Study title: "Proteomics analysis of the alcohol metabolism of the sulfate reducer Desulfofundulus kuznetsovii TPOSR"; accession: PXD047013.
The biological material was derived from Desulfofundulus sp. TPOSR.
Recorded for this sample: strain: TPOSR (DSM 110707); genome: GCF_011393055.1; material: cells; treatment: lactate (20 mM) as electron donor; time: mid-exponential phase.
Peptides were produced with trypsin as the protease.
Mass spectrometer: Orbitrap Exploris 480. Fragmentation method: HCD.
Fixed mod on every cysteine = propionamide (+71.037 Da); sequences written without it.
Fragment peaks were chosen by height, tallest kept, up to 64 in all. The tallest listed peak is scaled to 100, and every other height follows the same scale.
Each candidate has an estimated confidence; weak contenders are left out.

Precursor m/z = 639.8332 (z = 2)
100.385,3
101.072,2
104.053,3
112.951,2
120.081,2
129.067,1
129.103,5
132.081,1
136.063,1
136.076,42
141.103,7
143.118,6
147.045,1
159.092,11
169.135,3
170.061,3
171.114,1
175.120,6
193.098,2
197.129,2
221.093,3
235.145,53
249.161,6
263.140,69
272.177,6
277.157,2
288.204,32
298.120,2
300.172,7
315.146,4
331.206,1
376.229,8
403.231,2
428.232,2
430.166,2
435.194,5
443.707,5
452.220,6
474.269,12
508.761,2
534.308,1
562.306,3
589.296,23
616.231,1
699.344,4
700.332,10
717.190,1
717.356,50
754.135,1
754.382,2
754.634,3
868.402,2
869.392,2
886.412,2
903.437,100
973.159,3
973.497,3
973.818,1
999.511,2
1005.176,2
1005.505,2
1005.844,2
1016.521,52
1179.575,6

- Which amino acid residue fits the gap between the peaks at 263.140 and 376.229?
  With a residue mass of 113.084, leucine or isoleucine (L/I) matches the gap of 113.089.

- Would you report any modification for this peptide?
  No, nothing to report.

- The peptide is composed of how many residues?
  It contains 10 residues.

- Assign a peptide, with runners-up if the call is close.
  VYIWQDADLR
Chance of being right: 99%

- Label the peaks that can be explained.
  101.072 (immonium Q) | 136.076 (immonium Y) | 159.092 (immonium W) | 175.120 (y1) | 235.145 (a2) | 249.161 (int YI-28) | 263.140 (b2) | 272.177 (int IW-28) | 277.157 (int YI) | 288.204 (y2) | 300.172 (int IW) | 315.146 (int WQ) | 376.229 (b3) | 403.231 (y3) | 428.232 (int IWQ) | 443.707 (y7-17^2) | 452.220 (y7^2) | 474.269 (y4) | 508.761 (y8^2) | 534.308 (a4) | 562.306 (b4) | 589.296 (y5) | 699.344 (y6-18) | 700.332 (y6-17) | 717.356 (y6) | 886.412 (y7-17) | 903.437 (y7) | 1016.521 (y8) | 1179.575 (y9)

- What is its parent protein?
  Type I-B CRISPR-associated protein Cas7/Csh2 (cas7b, A0A6N7ITF1, Desulfofundulus thermobenzoicus), residues 284 to 293.